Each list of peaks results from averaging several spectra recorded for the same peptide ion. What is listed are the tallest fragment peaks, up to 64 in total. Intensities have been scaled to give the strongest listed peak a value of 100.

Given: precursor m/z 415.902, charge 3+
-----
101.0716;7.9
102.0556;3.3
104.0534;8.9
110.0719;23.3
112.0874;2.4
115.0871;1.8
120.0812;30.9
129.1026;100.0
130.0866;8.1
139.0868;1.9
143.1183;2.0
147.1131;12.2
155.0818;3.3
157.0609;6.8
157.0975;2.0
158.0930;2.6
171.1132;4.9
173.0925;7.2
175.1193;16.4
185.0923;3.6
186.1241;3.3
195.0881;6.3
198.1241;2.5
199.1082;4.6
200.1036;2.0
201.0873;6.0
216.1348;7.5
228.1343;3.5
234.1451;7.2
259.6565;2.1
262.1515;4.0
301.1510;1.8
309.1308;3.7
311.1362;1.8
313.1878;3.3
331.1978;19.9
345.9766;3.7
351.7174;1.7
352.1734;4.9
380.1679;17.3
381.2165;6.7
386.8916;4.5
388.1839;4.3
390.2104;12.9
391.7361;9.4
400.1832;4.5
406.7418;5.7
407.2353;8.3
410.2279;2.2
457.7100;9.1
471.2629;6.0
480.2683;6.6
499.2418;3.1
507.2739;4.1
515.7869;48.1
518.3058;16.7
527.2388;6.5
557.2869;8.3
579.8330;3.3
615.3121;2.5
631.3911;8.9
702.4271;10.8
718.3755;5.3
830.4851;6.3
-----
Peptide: SKAEQALKQSR (prob. 99%)
Modifications: none | Chemical formula: C51H92N18O18 | Theoretical neutral mass: 1244.6837 Da | Intensity explained: 37% | Cleavages seen: 10 of 10 | Protein's organism: Escherichia coli
Peak identities:
-----
101.0716;7.9 (immonium Q)
102.0556;3.3 (immonium E)
104.0534;8.9 (?)
110.0719;23.3 (?)
112.0874;2.4 (immonium R-NH3)
115.0871;1.8 (?)
120.0812;30.9 (?)
129.1026;100.0 (?)
130.0866;8.1 (?)
139.0868;1.9 (?)
143.1183;2.0 (?)
147.1131;12.2 (?)
155.0818;3.3 (?)
157.0609;6.8 (?)
157.0975;2.0 (?)
158.0930;2.6 (y1-NH3+)
171.1132;4.9 (?)
173.0925;7.2 (?)
175.1193;16.4 (y1+)
185.0923;3.6 (?)
186.1241;3.3 (?)
195.0881;6.3 (?)
198.1241;2.5 (b2-H2O+)
199.1082;4.6 (b2-NH3+)
200.1036;2.0 (?)
201.0873;6.0 (?)
216.1348;7.5 (b2+)
228.1343;3.5 (?)
234.1451;7.2 (?)
259.6565;2.1 (y4++)
262.1515;4.0 (y2+)
301.1510;1.8 (?)
309.1308;3.7 (?)
311.1362;1.8 (?)
313.1878;3.3 (QAL internal)
331.1978;19.9 (?)
345.9766;3.7 (?)
351.7174;1.7 (y6++)
352.1734;4.9 (?)
380.1679;17.3 (?)
381.2165;6.7 (?)
386.8916;4.5 (y10+++)
388.1839;4.3 (?)
390.2104;12.9 (y3+)
391.7361;9.4 (?)
400.1832;4.5 (AEQA internal)
406.7418;5.7 (y7-H2O++)
407.2353;8.3 (y7-NH3++)
410.2279;2.2 (p-NH3+++)
457.7100;9.1 (?)
471.2629;6.0 (y8-H2O++)
480.2683;6.6 (y8++)
499.2418;3.1 (?)
507.2739;4.1 (y9-NH3++)
515.7869;48.1 (y9++)
518.3058;16.7 (y4+)
527.2388;6.5 (?)
557.2869;8.3 (?)
579.8330;3.3 (y10++)
615.3121;2.5 (b6+)
631.3911;8.9 (y5+)
702.4271;10.8 (y6+)
718.3755;5.3 (?)
830.4851;6.3 (y7+)
-----

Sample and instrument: Species sampled: Escherichia coli. These are HCD spectra.